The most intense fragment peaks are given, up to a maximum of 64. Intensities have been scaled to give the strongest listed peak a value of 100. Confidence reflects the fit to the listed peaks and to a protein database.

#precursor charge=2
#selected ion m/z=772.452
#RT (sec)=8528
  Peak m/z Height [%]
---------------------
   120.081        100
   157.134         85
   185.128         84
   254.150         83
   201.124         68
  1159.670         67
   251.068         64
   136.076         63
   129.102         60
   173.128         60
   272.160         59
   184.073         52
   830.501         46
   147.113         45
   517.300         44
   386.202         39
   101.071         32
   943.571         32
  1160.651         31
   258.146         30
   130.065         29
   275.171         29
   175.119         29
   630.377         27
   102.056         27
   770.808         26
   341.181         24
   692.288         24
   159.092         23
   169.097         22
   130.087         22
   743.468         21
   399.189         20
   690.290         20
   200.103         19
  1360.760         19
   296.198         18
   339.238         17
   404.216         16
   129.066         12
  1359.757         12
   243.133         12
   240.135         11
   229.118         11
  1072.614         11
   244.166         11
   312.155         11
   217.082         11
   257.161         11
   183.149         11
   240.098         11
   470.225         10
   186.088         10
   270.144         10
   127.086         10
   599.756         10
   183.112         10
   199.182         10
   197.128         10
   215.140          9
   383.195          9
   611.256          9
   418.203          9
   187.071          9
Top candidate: ALSLSEISLLLEQK
Confidence: confident, 99%
Mods: none
Elemental formula: C69H122N16O23
Monoisotopic mass: 1542.8869 Da
Share of listed intensity explained: 59%
Cleavages seen: 12 of 13
Protein match: ATP synthase subunit alpha (atp1, A0A650ANL6)
Protein's organism: Chlorella vulgaris
Residues the ladder does not order: A1-L2
Ions assigned:
101.071,imm. Q
102.056,imm. E
129.102,y1-H2O
130.087,y1-NH3
147.113,y1
157.134,a2
173.128,internal LS-CO
183.112,internal LS-H2O
185.128,b2
201.124,internal LS
215.140,internal EI-CO
217.082,internal SE
243.133,internal EI
244.166,a3
254.150,b3-H2O
257.161,y2-H2O
258.146,y2-NH3
272.160,b3
275.171,y2
386.202,y3-H2O
404.216,y3
517.300,y4
630.377,y5
743.468,y6
830.501,y7
943.571,y8
1072.614,y9
1159.670,y10
1359.757,y12
1360.760,y12 M+1

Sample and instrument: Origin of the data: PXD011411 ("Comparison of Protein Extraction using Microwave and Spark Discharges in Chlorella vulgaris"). Organism: Chlorella vulgaris. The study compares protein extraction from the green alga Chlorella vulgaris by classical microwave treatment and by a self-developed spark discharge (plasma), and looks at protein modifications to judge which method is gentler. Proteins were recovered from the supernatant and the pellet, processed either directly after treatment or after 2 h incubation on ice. Experimental condition: material: whole cells; treatment: spark discharge; extract: pellet; time: directly processed. Digestion: trypsin. The spectra come from Q Exactive, and fragmentation was by HCD.